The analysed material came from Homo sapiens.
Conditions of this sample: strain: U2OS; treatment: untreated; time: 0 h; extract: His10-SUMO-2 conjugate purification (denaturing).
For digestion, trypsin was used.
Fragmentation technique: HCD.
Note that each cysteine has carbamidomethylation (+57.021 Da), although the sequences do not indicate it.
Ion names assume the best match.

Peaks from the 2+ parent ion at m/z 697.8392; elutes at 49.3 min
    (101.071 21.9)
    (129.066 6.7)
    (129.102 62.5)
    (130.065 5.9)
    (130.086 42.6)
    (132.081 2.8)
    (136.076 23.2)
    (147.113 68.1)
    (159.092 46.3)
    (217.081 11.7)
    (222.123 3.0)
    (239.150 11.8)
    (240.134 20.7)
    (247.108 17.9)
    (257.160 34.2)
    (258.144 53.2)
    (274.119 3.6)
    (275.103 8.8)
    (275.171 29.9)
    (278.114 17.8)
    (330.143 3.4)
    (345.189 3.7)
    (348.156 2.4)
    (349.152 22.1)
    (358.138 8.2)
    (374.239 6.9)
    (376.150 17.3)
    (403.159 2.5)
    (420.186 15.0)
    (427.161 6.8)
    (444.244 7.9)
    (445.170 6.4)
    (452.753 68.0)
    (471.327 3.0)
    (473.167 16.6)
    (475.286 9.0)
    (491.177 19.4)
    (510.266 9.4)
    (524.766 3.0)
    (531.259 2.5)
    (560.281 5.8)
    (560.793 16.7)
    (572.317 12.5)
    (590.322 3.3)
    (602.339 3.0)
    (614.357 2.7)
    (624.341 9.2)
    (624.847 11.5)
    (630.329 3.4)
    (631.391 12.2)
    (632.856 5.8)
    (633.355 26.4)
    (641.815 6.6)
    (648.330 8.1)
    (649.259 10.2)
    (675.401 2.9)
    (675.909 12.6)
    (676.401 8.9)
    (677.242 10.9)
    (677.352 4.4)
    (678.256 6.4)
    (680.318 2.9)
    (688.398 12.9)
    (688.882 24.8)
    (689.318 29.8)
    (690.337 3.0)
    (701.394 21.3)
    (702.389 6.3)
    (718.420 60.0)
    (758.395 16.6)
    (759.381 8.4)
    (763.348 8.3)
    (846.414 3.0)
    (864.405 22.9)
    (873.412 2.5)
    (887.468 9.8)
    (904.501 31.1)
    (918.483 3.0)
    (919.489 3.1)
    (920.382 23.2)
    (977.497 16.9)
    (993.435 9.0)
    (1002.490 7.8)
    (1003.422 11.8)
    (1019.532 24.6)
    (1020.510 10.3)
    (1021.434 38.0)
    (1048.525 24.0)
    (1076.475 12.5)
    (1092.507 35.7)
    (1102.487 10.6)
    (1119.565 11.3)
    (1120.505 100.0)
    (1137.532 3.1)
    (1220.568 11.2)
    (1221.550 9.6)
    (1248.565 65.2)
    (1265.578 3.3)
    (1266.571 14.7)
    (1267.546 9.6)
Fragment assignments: {"y1+ +K": 147.113, "y2+ +Q": 275.171, "y3+ +V": 374.239, "y4+ +T": 475.286, "y5+ +R": 631.391, "y6+ +S": 718.420, "y7+ +W": 904.501, "y7++": 452.753, "y8+ +D": 1019.532, "y8++": 510.266, "y9++ +T": 560.793, "b2+ +(pyro)-QY": 275.103, "b3+ +T": 376.150, "b4+ +D": 491.177, "b7+ +WSR": 920.382, "b8+ +T": 1021.434, "b9+ +V": 1120.505, "b10+ +Q": 1248.565, "y1-H2O+": 129.102, "y1-NH3+": 130.086, "y2-H2O+": 257.160, "y2-NH3+": 258.144, "y5-NH3+": 614.357, "y6-NH3+": 701.394, "y7-NH3+": 887.468, "y7-NH3++": 444.244, "y8-NH3+": 1002.490, "b3-H2O+": 358.138, "b4-H2O+": 473.167, "b8-H2O+": 1003.422, "b9-H2O+": 1102.487, "a2+": 247.108, "a3+": 348.156, "a9+": 1092.507, "a10+": 1220.568, "p-NH3++": 689.318, "int TD": 217.081, "int WS": 274.119, "int SRT": 345.189, "int TDW": 403.159, "immonium Q": 101.071, "immonium Y": 136.076, "immonium W": 159.092}
Sequences that fit:
#1 (pyro)-QYTDWSRTVQK: 99%
Modifications: cyclisation to pyroglutamate on the N-terminus | Share of listed intensity explained: 68% | Backbone bonds with an ion: 9 of 10 | Organism: Homo sapiens | Measured neutral mass: 1393.664 Da | Order not shown by the fragments: Q1-Y2